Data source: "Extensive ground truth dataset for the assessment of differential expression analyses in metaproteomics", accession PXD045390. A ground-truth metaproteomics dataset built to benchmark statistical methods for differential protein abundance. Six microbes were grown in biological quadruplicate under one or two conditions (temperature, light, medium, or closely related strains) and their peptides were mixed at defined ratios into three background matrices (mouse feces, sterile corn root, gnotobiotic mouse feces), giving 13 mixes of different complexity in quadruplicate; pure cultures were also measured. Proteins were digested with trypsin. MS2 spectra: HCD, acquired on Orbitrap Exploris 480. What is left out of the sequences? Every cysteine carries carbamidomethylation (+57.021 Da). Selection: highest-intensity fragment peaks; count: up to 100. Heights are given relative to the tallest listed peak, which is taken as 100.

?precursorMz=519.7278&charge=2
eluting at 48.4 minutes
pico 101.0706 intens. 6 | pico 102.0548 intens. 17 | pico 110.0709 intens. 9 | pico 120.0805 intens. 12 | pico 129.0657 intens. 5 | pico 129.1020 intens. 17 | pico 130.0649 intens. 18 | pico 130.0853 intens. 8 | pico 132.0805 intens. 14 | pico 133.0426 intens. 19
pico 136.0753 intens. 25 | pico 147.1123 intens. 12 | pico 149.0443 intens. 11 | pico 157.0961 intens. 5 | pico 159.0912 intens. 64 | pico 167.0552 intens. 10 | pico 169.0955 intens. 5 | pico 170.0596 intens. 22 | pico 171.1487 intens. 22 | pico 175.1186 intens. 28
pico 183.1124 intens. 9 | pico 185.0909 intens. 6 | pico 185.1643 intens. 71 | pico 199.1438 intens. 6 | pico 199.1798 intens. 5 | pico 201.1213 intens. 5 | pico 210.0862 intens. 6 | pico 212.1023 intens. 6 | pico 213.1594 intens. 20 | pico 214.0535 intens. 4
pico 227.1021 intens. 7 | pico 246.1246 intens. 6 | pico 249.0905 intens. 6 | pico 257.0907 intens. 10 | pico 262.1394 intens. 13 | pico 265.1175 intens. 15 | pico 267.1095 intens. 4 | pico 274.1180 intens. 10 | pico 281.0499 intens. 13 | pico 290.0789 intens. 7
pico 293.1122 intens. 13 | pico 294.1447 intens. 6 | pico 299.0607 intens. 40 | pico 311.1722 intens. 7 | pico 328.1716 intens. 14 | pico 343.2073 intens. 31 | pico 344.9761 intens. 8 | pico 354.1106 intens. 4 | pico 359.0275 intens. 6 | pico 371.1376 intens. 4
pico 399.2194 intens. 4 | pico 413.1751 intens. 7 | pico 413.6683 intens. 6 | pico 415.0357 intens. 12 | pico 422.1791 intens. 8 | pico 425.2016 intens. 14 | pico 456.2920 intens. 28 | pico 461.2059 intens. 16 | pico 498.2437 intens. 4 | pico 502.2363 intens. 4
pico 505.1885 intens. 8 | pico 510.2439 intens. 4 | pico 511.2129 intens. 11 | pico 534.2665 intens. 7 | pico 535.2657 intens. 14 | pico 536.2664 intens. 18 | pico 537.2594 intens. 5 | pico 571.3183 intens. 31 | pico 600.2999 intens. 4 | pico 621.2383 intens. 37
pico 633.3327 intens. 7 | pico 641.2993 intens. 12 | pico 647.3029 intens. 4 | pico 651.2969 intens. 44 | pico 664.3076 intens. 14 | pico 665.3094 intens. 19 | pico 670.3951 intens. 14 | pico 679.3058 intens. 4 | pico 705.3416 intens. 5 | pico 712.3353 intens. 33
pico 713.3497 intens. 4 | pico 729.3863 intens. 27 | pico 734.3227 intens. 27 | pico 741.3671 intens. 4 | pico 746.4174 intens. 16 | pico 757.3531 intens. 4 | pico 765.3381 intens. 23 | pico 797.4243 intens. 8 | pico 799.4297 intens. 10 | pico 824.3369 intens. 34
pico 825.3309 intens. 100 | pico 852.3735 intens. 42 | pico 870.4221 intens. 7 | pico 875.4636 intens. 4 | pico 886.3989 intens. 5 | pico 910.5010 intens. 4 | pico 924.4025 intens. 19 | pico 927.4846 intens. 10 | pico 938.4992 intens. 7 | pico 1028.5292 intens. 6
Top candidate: WSNPEYDK (0.99)
Observed mass: 1037.441 Da; Stretches of unproven order: P4-E5
Identified fragments: 147.11 y1; 262.14 y2; 425.20 y3; 651.30 y5; 765.34 y6; 852.37 y7; 274.12 b2; 129.10 y1-H2O; 130.09 y1-NH3; 371.14 b3-NH3; 246.12 a2; 511.21 parent-NH3^2; 102.05 immonium E; 136.08 immonium Y; 159.09 immonium W
Probable second peptide in the scan: SGQRPDAILCGNDR, charge 3, m/z 520.25; its peaks: 175.12 y1; 461.21 y4; 621.24 y5; 641.30 b6; 712.34 b7; 734.32 y6; 938.50 b9